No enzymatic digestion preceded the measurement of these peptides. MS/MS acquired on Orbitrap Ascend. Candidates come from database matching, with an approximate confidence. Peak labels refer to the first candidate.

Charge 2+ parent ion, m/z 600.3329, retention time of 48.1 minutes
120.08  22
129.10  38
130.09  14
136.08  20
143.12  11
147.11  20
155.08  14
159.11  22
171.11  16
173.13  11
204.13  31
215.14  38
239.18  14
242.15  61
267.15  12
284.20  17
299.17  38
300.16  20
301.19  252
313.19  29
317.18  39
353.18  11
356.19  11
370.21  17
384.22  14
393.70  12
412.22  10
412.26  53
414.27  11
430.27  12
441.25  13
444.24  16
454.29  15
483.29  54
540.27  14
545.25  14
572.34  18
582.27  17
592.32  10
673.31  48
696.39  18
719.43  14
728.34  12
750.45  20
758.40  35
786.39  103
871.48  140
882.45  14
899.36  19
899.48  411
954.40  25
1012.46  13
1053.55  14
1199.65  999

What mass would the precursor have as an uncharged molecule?
1198.651 Da, from (m/z − 1.00728) × 2.

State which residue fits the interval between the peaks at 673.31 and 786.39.
It works out to 113.08, which fits leucine or isoleucine (L/I) (residue mass 113.08).

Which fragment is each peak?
{"147.11": "y_1", "204.13": "y_2", "301.19": "y_3", "414.27": "y_4", "545.25": "b_5", "673.31": "b_6", "786.39": "b_7", "393.70": "b_7 2+", "899.48": "b_8", "1053.55": "b_10", "129.10": "y_1-H2O", "130.09": "y_1-NH3", "882.45": "b_8-NH3", "758.40": "a_7", "871.48": "a_8", "1199.65": "precursor"}

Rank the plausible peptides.
RAMGEQLLPGK
Estimated confidence: 99%

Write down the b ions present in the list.
b5, b6, b7, b8 and b10.

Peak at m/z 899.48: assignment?
The peak at m/z 899.48 comes from b_8, that is, the first 8 residues (RAMGEQLL), charge 1+.

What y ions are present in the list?
y1, y2, y3 and y4.